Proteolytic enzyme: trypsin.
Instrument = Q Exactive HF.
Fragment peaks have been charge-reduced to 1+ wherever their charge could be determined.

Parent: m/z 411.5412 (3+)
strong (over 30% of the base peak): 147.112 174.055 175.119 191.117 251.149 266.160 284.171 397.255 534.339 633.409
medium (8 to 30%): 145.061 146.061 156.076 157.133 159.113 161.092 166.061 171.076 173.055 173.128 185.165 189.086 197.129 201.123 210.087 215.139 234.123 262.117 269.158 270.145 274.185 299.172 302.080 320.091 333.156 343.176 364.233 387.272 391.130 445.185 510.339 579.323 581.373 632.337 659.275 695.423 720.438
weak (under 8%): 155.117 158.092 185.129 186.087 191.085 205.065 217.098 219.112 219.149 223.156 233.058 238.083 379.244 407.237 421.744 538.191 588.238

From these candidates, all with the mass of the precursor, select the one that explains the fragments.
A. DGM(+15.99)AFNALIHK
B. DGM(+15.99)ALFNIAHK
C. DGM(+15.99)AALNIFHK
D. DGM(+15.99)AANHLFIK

The answer is A. In terms of matched b and y ions, the counts are 11 for A, 6 for B, 6 for C and 5 for D.

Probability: 99%
Fragment assignments: a2 = 145.061, y1 = 147.112, b2 = 173.055, y2-H2O = 266.160, y2 = 284.171, internal NAL = 299.172, b3-H2O = 302.080, b3 = 320.091, internal AFN = 333.156, internal LIH = 364.233, y3-H2O = 379.244, b4 = 391.130, y3 = 397.255, y7^2+ = 421.744, y4 = 510.339, b5 = 538.191, y5 = 581.373, b6-CH4SO = 588.238, b7-CH4SO = 659.275, y6 = 695.423